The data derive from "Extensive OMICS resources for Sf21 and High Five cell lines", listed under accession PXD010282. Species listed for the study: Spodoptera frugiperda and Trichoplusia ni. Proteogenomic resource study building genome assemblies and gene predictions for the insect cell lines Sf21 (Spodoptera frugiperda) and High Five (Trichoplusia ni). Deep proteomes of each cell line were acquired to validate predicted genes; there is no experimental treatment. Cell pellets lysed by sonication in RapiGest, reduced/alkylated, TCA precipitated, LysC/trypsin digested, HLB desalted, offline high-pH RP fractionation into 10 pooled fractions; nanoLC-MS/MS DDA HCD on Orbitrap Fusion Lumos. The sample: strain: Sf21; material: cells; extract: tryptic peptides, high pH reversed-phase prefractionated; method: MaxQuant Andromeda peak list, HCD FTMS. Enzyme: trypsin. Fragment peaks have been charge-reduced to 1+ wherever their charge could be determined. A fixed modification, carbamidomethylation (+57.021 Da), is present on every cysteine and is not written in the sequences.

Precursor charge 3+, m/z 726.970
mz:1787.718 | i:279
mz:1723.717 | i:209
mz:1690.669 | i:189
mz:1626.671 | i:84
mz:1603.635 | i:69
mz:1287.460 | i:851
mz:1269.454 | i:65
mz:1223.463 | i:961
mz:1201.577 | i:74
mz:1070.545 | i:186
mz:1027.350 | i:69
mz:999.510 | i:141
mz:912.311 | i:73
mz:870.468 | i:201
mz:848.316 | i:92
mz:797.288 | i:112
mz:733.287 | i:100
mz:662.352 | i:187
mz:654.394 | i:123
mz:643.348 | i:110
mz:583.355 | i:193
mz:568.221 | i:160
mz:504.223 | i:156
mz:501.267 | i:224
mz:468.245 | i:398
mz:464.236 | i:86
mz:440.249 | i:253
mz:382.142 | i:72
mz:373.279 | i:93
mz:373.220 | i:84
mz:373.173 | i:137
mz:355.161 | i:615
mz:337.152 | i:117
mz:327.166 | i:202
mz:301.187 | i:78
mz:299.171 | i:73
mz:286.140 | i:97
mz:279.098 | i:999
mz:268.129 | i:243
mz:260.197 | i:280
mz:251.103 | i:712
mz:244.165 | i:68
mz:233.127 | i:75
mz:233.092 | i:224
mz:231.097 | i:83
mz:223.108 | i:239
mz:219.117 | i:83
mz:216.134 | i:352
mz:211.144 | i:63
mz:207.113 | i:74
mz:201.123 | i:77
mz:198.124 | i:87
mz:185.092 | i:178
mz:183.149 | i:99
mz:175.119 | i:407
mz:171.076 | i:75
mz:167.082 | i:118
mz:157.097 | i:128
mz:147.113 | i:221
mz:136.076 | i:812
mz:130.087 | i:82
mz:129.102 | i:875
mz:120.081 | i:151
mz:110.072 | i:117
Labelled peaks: [(279.098, "b2"), (1223.463, "y10-CH4SO"), (1287.460, "y10"), (136.076, "immonium Y"), (251.103, "a2"), (175.119, "y1"), (1787.718, "y15"), (268.129, "int(PST-H2O)"), (501.267, "int(PSTSK)"), (1723.717, "y15-CH4SO"), (1690.669, "y14"), (568.221, "y4"), (504.223, "y4-CH4SO"), (373.173, "int(PSTS)"), (797.288, "y6"), (286.140, "int(PST)"), (848.316, "y7-CH4SO"), (1626.671, "y14-CH4SO"), (912.311, "y7"), (1603.635, "y13"), (1027.350, "y8"), (1269.454, "y10-H2O")]
ID: YDLPSTSKPYDDNDM(ox)MDR [uncertain]; or YDLPSTSKPYDDNDMM(ox)DR [uncertain]